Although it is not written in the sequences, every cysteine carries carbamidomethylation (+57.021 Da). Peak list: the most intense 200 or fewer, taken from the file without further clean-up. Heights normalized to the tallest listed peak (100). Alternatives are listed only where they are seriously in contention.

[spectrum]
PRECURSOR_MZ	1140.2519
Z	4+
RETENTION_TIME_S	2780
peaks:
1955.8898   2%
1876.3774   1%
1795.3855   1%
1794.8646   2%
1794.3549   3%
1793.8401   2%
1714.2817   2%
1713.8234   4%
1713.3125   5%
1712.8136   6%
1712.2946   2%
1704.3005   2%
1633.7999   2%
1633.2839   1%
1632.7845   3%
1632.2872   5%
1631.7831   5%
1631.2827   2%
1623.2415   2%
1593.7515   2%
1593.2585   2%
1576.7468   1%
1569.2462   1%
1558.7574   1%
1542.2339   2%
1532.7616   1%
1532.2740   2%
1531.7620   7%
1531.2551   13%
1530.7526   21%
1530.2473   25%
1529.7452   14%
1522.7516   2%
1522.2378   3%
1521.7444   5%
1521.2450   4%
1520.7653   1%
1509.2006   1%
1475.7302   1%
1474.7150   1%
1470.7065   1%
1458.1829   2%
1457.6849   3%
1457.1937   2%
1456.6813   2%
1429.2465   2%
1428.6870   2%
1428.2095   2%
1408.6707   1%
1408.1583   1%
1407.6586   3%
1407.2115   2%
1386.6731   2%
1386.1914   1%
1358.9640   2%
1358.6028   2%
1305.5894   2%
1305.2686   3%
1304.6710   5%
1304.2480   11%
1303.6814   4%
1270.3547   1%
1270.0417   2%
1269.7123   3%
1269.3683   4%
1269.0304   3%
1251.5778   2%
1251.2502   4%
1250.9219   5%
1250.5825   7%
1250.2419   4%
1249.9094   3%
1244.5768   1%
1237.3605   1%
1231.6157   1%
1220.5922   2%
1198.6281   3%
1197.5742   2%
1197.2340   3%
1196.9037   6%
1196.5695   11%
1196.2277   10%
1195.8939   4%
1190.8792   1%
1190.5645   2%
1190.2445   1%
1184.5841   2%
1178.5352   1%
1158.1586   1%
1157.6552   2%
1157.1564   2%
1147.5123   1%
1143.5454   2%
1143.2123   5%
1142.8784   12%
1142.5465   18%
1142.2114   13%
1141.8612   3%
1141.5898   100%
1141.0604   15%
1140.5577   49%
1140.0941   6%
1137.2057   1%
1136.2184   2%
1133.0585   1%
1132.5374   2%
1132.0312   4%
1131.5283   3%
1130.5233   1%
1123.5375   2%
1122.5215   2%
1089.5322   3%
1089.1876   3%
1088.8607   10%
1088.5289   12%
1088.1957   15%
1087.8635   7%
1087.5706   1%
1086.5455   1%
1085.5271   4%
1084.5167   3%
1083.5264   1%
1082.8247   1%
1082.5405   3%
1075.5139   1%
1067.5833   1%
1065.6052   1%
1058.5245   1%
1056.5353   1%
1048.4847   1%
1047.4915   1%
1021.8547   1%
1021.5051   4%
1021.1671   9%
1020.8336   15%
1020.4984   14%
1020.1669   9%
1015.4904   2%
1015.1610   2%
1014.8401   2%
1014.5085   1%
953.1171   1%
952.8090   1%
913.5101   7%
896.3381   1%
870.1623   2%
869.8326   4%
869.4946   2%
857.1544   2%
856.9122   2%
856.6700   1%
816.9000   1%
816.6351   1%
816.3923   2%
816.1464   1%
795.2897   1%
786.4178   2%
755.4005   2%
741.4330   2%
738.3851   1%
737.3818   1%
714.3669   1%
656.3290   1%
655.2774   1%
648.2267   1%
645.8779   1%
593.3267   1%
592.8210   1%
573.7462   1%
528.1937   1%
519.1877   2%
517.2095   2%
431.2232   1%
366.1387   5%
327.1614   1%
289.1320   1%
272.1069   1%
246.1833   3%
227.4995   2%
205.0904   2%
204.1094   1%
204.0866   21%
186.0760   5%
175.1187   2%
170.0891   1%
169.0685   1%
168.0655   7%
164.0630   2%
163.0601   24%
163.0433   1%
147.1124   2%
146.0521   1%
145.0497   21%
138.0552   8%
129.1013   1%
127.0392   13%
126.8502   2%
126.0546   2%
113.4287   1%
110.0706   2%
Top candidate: CKDDEFTHLYTLIVRPN[Glycan:HexNAc2Hex8]NTYEVK
Est. probability: 0.90
Could also be: none
Modified residues: an N-glycan of composition HexNAc2Hex8 on N17
Monoisotopic mass: 4556.9773 Da
Precursor error: +0.3 ppm
Share of listed intensity explained: 35%
Organism: Bos taurus
Fragment assignments: 110.0706 [H immonium], 129.1013 [y1-H2O], 138.0552 [HexNAc fragment], 147.1124 [y1], 168.0655 [HexNAc-2H2O], 169.0685 [HexNAc-2H2O M+1], 186.0760 [HexNAc-H2O], 204.0866 [HexNAc], 205.0904 [HexNAc M+1], 246.1833 [y2], 289.1320 [b2], 366.1387 [HexHexNAc], 517.2095 [b8²⁺], 519.1877 [b4], 528.1937 [Hex2HexNAc], 648.2267 [b5], 856.6700 [Y3⁴⁺], 896.3381 [b7], 1020.1669 [Y1³⁺], 1020.4984 [Y1³⁺ M+1], 1020.8336 [Y1³⁺ M+2], 1021.1671 [Y1³⁺ M+3], 1087.8635 [Y2³⁺], 1088.1957 [Y2³⁺ M+1], 1088.5289 [Y2³⁺ M+2], 1088.8607 [Y2³⁺ M+3], 1141.8612 [Y3³⁺], 1195.8939 [Y4³⁺], 1196.2277 [Y4³⁺ M+1], 1196.5695 [Y4³⁺ M+2], 1196.9037 [Y4³⁺ M+3], 1249.9094 [Y5³⁺], 1250.2419 [Y5³⁺ M+1], 1250.5825 [Y5³⁺ M+2], 1250.9219 [Y5³⁺ M+3], 1428.2095 [Y0²⁺], 1529.7452 [Y1²⁺], 1530.2473 [Y1²⁺ M+1], 1530.7526 [Y1²⁺ M+2], 1531.2551 [Y1²⁺ M+3], 1631.2827 [Y2²⁺], 1631.7831 [Y2²⁺ M+1], 1632.2872 [Y2²⁺ M+2], 1632.7845 [Y2²⁺ M+3], 1712.2946 [Y3²⁺]

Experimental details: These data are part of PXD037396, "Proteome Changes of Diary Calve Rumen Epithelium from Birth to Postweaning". organism=Bos taurus. Experimental condition: strain: Holstein; material: rumen epithelium. Enzyme used for proteolysis: trypsin. The instrument was Q Exactive HF, and the fragmentation method was HCD.